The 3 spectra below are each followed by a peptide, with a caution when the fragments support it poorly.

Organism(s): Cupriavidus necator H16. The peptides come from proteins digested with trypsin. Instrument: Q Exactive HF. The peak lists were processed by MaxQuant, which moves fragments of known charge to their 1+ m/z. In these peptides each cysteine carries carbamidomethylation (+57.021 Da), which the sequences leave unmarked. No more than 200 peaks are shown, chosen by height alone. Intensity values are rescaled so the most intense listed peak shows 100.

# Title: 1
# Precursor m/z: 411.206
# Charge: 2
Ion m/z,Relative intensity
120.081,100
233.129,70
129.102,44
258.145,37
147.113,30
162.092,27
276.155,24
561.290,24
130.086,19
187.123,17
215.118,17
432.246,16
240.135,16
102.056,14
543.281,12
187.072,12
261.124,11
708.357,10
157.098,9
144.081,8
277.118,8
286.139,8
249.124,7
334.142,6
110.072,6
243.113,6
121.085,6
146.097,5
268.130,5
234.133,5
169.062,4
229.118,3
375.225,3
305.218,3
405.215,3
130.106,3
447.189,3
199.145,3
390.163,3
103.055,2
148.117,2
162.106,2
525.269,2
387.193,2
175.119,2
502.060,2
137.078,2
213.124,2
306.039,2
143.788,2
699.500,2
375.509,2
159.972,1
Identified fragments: E immonium 102.06; F immonium 120.08; F immonium isotope 121.09; y1-H2O 129.10; y1-NH3 130.09; y1-H2O isotope 130.11; y1 147.11; y1 isotope 148.12; int(GV) 157.10; int(EG-H2O) 169.06; int(EG) 187.07; int(VE) 229.12; a2 233.13; a2 isotope 234.13; b2-H2O 243.11; int(FE-CO) 249.12; y2-H2O 258.15; b2 261.12; int(EGV-H2O) 268.13; y2 276.16; int(FE) 277.12; int(EGV) 286.14; int(FEG) 334.14; y3 375.23; b3 390.16; y4 432.25; b4 447.19; y5-H2O 543.28; y5 561.29; y6 708.36
Top hit: (+42.01)-AFEGVEK, 90%
Chemical formula: C37H56N8O13; Protein: Phasin (phaP1, Q0KBV4); Measured neutral mass: 820.397 Da

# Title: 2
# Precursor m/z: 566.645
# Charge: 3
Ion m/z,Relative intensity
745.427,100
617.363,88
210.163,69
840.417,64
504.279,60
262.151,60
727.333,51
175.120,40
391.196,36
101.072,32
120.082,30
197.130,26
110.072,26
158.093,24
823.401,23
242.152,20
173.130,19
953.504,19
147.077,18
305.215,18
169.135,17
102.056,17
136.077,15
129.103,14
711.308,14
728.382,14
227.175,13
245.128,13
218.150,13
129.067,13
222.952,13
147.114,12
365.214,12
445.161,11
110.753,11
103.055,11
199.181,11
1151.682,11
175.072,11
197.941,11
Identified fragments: Q immonium 101.07; E immonium 102.06; y1-NH3 158.09; y1 175.12; int(LL-CO) 199.18; int(LL) 227.18; int(LQ) 242.15; y2-NH3 245.13; y2 262.15; y3 391.20; y4 504.28; y5 617.36; b7 727.33; y6-NH3 728.38; y6 745.43; b8-NH3 823.40; b8 840.42; b9 953.50
Top hit: (+26.02)-KGNTGENLLQLLESR, 40%
Measured neutral mass: 1696.913 Da

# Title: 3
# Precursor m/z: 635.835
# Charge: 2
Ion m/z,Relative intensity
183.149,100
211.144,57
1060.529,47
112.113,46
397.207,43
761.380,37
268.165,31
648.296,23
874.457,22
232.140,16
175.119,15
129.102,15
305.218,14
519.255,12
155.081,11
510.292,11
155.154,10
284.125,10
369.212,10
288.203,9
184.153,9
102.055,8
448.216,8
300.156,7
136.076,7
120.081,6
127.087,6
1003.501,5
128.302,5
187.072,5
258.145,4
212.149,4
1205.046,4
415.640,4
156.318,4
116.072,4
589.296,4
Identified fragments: E immonium 102.06; a1 112.11; y1 175.12; a2 183.15; a2 isotope 184.15; int(GE) 187.07; b2 211.14; b2 isotope 212.15; y2 232.14; b3 268.17; int(GEL) 300.16; a4 369.21; b4 397.21; y4 448.22; b5 510.29; y5 519.26; y6 648.30; y7 761.38; y8 874.46; y9 1003.50; y10 1060.53
Top hit: (+26.02)-LAGELLEASEGR, 85%
Protein: Small ribosomal subunit protein uS7 (rpsG, Q0K610); Measured neutral mass: 1269.655 Da